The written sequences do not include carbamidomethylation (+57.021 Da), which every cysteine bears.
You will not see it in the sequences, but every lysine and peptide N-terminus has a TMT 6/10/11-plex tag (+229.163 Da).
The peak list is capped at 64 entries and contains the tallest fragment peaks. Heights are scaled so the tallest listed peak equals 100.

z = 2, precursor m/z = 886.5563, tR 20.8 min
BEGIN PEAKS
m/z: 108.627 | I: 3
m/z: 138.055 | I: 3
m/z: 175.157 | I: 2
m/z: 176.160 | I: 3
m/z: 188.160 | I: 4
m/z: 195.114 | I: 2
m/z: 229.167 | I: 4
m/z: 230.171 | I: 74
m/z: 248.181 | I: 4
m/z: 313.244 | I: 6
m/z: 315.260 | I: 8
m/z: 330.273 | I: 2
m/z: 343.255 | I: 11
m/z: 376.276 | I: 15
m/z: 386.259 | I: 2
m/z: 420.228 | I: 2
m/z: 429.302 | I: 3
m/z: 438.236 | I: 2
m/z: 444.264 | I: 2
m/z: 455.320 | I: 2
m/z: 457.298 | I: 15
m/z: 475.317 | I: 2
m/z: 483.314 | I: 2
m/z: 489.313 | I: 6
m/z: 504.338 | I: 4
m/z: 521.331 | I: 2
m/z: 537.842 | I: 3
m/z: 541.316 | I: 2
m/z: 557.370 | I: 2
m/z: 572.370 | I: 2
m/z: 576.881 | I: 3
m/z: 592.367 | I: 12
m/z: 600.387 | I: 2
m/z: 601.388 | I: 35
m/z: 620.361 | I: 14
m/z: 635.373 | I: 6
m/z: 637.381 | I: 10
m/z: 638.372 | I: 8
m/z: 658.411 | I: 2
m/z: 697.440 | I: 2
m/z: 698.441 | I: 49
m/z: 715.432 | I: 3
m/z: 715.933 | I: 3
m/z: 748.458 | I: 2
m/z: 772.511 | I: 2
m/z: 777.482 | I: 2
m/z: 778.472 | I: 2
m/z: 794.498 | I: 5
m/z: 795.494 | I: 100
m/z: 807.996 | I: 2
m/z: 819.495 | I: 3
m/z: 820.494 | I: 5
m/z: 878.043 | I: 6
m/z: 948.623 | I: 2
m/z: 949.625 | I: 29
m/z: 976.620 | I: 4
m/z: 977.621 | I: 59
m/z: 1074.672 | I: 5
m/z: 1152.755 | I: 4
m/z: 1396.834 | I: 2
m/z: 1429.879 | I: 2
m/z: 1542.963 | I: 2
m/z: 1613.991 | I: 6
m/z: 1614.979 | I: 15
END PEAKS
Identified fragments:
int PP	195.114
whole tag	230.171
a1	315.260
b1	343.255
y1	376.276
int PPPQ	420.228
a2	429.302
int KP	455.320
b2	457.298
b4++	489.313
y2	504.338
int YK	521.331
b5++	537.842
y6++	576.881
a3	592.367
y3	601.388
b3	620.361
int NYK	635.373
y7++	658.411
y4	698.441
y8++	715.432
y8++ isotope	715.933
y5-NH3	778.472
y5	795.494
p-NH3++	878.043
a4	949.625
b4	977.621
b5	1074.672
y6	1152.755
b8	1396.834
Candidate sequences:
- LNYKPPPQK, 99%
Modifications: only the fixed ones | Formula: C75[13C]12H141N16[15N]3O19 | Mass error: +0.9 ppm | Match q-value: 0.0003 | Protein: Rho GDP-dissociation inhibitor 2 (ARHGDIB, P52566) | Order taken from the database: none

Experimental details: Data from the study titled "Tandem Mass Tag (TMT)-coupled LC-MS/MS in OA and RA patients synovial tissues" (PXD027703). Biological source: Homo sapiens. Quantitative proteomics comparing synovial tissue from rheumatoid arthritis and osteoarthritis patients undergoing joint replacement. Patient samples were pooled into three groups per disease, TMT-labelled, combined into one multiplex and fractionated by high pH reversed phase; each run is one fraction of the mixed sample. Protein cleavage by trypsin. Fragmentation was carried out by HCD, with Q Exactive as the instrument.